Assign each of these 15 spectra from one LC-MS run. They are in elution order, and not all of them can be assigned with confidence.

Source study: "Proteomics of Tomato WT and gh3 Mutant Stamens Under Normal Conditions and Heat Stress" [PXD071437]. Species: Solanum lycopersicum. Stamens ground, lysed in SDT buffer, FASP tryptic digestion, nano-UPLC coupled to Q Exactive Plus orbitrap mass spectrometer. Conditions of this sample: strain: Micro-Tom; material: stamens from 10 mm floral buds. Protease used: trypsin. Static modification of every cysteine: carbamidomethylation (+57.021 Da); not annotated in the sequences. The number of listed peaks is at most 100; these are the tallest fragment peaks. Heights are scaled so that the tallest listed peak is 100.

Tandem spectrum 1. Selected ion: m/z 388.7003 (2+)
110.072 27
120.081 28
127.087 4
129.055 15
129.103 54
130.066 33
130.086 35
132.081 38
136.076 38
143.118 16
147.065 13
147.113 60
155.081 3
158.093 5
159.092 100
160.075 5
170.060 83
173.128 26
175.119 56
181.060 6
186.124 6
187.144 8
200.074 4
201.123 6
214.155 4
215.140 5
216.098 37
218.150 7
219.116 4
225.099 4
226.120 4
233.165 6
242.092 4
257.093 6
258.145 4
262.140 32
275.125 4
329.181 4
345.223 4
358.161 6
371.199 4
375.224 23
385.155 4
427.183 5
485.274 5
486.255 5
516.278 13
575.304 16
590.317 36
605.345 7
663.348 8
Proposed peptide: no confident match

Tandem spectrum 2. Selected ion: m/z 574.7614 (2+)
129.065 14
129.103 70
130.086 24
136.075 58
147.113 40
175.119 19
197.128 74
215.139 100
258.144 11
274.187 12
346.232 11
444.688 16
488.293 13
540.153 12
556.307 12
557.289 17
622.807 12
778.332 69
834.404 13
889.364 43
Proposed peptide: no confident match

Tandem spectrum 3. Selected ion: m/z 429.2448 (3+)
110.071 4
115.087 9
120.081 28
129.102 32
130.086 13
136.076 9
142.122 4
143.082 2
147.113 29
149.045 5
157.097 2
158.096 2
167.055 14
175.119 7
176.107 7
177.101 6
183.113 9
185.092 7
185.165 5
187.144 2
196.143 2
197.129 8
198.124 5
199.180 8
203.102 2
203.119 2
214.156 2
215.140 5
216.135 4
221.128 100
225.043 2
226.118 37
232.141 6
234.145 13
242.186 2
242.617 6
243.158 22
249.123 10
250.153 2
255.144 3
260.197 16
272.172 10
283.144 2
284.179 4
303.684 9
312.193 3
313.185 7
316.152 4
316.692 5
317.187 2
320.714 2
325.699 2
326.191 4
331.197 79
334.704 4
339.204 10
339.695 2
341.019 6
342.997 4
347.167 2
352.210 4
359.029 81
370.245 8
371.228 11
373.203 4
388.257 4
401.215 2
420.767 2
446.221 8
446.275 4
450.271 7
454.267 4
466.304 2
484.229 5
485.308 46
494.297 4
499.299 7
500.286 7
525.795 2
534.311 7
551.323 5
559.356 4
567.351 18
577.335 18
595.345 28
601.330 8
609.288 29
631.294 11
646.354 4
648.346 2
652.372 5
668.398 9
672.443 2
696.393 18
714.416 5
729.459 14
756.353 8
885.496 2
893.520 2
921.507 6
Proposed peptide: none found

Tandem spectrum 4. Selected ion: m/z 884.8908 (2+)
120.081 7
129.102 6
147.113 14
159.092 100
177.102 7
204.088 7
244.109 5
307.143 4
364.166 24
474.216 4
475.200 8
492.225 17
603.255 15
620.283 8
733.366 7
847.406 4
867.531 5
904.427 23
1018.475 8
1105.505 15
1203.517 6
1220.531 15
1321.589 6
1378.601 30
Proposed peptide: not identified

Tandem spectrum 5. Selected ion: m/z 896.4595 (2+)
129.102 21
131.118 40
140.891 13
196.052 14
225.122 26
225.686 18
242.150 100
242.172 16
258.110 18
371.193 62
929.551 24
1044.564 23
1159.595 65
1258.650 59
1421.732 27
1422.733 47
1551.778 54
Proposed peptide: no reliable match

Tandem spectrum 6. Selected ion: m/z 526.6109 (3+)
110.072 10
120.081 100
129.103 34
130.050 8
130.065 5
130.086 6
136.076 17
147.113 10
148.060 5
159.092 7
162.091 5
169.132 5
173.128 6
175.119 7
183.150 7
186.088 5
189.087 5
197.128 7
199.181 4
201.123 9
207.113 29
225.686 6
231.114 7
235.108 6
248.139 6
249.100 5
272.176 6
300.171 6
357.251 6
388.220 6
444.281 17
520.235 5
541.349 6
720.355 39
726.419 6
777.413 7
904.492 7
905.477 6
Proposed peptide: KLWLTSESIRDTE (probable)
Assignments:
y1-H2O: 130.050
y1: 148.060
Imm-W: 159.092
y4: 520.235
b4: 541.349
y6: 720.355

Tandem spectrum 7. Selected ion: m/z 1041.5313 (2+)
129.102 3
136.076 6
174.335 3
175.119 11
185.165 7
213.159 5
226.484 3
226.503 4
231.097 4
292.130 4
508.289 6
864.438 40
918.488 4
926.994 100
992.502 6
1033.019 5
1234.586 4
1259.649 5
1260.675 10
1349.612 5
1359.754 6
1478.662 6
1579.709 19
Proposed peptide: unassigned

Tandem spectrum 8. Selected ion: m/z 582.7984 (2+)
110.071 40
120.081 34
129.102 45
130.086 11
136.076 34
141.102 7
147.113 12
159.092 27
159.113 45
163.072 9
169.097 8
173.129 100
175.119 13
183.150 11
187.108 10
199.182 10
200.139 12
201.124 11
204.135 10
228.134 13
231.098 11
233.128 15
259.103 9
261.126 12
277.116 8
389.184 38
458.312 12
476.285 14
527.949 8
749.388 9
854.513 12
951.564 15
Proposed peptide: no confident match

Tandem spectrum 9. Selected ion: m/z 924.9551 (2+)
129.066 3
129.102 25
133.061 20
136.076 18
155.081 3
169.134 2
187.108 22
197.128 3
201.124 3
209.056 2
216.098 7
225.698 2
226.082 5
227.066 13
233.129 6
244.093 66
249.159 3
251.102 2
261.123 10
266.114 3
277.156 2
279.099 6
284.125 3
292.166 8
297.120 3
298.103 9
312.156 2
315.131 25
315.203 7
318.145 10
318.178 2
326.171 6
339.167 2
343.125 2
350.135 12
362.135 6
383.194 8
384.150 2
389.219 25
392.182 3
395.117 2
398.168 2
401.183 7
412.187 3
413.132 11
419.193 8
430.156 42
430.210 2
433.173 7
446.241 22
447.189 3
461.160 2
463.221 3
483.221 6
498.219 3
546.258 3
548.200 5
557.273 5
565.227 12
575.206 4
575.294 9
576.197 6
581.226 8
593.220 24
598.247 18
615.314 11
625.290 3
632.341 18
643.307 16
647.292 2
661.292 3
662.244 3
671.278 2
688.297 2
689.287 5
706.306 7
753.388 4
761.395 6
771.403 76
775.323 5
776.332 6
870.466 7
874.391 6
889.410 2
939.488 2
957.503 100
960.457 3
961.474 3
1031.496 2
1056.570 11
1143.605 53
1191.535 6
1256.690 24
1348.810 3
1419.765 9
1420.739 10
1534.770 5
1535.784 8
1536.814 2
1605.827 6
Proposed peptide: unknown

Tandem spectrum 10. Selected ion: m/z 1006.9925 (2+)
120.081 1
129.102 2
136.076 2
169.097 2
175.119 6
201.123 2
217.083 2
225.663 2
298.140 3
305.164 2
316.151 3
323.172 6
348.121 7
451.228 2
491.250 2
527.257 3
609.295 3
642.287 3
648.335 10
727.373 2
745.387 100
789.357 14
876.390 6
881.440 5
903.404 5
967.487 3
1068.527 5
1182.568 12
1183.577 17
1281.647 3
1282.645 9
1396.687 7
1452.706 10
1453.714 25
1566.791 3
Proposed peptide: VSEMLGNVNTSSALSAFER isolated at M+1 (probable)
Assignments:
Imm-F: 120.081
b2-H2O: 169.097
y1: 175.119
b3-H2O: 298.140
b3: 316.151
y3: 451.228
y5: 609.295
y9: 967.487
y10: 1068.527
y11: 1182.568
y11 iso1: 1183.577
y12: 1281.647
y12 iso1: 1282.645
y14: 1452.706
y14 iso1: 1453.714

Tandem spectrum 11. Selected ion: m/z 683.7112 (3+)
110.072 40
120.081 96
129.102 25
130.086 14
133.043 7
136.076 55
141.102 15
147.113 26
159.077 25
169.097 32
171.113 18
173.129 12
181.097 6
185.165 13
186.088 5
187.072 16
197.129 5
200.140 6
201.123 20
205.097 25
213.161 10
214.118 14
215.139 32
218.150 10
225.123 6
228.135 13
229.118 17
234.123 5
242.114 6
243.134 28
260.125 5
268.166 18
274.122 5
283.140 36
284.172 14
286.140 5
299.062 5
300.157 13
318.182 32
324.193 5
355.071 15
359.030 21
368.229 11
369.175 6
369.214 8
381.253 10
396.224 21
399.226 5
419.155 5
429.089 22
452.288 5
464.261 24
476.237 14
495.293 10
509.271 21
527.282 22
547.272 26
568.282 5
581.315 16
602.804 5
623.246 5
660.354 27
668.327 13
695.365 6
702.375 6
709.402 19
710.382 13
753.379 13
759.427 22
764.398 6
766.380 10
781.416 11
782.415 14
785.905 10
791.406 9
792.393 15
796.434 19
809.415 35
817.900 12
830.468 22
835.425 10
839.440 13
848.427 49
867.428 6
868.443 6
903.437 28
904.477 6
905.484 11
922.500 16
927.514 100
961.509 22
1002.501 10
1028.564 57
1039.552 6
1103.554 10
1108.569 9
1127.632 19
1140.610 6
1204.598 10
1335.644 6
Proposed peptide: ELVNAPANIVTPAVLAEEAK (confident)
Assignments:
y1-H2O: 129.102
y1-NH3: 130.086
y1: 147.113
y2-H2O: 200.140
y2-NH3: 201.123
a2: 215.139
y2: 218.150
b2-H2O: 225.123
b2: 243.134
internal-PAV: 268.166
internal-NAP: 283.140
b3-H2O: 324.193
internal-VTPA: 369.214
internal-PAVL: 381.253
internal-PANI: 396.224
internal-PAVLA: 452.288
y9++: 464.261
y4: 476.237
internal-PANIV: 495.293
b5-H2O: 509.271
b5: 527.282
y5: 547.272
y6: 660.354
y7: 759.427
a8: 781.416
b8-H2O: 791.406
b8-NH3: 792.393
b8: 809.415
y8: 830.468
b9: 922.500
y9: 927.514
y10: 1028.564
y11: 1127.632

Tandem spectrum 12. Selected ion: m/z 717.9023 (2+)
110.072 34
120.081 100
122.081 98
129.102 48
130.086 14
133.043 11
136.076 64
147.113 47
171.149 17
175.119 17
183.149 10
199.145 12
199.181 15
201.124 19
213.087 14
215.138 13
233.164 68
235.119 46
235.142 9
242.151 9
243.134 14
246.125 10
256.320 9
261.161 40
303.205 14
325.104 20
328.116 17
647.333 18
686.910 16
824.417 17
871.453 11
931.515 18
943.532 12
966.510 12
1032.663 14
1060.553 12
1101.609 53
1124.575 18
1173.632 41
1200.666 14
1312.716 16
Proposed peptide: not identified

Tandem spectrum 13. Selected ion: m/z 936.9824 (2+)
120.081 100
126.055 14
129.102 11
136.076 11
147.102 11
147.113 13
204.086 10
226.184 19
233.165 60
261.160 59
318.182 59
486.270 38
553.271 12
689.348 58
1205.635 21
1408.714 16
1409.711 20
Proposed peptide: unidentified

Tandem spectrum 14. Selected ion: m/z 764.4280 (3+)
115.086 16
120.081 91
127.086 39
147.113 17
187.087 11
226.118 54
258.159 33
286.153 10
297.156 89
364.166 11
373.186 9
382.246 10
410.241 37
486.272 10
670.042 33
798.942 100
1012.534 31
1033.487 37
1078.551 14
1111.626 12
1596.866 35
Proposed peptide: VWPQAIPQFLVGHLDTLGTAK (probable)
Assignments:
Imm-F: 120.081
y1: 147.113
internal-PQ: 226.118
a2: 258.159
b2: 286.153
internal-PQA: 297.156
internal-PQF: 373.186
internal-PQAI: 410.241
internal-IPQF: 486.272
y15++: 798.942
y10: 1012.534
y11: 1111.626
y15: 1596.866

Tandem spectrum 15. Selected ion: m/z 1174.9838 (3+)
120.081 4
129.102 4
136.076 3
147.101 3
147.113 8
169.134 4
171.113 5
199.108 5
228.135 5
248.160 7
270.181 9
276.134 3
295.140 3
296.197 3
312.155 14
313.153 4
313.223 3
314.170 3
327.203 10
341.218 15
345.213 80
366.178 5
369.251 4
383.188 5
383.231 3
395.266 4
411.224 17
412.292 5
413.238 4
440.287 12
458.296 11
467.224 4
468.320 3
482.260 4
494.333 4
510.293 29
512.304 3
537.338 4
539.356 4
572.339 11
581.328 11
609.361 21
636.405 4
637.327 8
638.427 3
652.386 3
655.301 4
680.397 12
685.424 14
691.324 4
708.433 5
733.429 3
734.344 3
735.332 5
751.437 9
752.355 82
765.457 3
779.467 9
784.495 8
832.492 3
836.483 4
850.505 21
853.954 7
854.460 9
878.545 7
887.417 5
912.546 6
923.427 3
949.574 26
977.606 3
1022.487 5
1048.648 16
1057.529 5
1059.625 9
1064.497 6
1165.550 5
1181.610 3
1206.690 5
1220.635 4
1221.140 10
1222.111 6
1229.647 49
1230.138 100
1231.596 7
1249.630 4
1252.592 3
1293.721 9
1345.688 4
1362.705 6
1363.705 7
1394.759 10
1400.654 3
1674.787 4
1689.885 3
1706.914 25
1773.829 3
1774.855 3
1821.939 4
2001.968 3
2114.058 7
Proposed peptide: unassigned
Some peaks fit a peptide that may have been co-isolated: VGLVAPIDVVVPPGNTGLDPSQTSFFQVLNIPTK [z=3] - y1 147.113, y2 248.160, b3 270.181, y3 345.213, b4 369.251, b5 440.287, y4 458.296, b6 537.338, y5 572.339, y6 685.424, y7 784.495, y8 912.546, y9 1059.625, y10 1206.690, y11 1293.721, y12 1394.759, y15 1706.914, y16 1821.939